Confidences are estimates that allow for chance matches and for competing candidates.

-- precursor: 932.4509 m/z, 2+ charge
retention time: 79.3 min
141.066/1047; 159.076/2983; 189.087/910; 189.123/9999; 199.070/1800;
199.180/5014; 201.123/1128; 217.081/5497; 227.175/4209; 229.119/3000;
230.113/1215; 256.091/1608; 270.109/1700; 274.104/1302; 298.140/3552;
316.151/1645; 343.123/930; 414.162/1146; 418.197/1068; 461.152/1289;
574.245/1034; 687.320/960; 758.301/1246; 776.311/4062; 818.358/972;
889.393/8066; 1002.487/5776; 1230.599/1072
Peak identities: y2 +VA 189.12 | b2 +LL 227.18 | b6 687.32 | b7 +M 818.36 | b8 +A 889.39 | b9 +L 1002.49 | b11 +LD 1230.60 | a2 199.18 | internal-SA-H2O 141.07 | internal-SA 159.08 | internal-SE-CO 189.09 | internal-SE-H2O 199.07 | internal-LN(deam)-CO 201.12 | internal-SE 217.08 | internal-LN(deam) 229.12 | internal-SAA 230.11 | internal-DSA-H2O 256.09 | internal-DSA 274.10 | internal-LN(deam)S-H2O 298.14 | internal-LN(deam)S 316.15 | internal-N(deam)SEE 461.15
Proposed peptide: LLN(deam)SEEMALLDSAASEVA (0.85)
Mods: deamidation on N3
Elemental formula: C78H130N18O32S
Monoisotopic mass: 1862.8819 Da
Cleavages seen: 7 of 17
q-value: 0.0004
Protein: Chemotaxis protein CheW (cheW, P0A966)
Protein positions: 150-167
Precursor neutral mass: 1862.887 Da
Order not fixed by the main ion series: N3-E6, L10-D11, S12-E16, V17-A18

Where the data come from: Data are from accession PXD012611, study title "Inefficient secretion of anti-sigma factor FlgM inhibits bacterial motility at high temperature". The sample comes from Escherichia coli. Proteins were digested with trypsin. Tandem mass spectra were obtained on Q Exactive.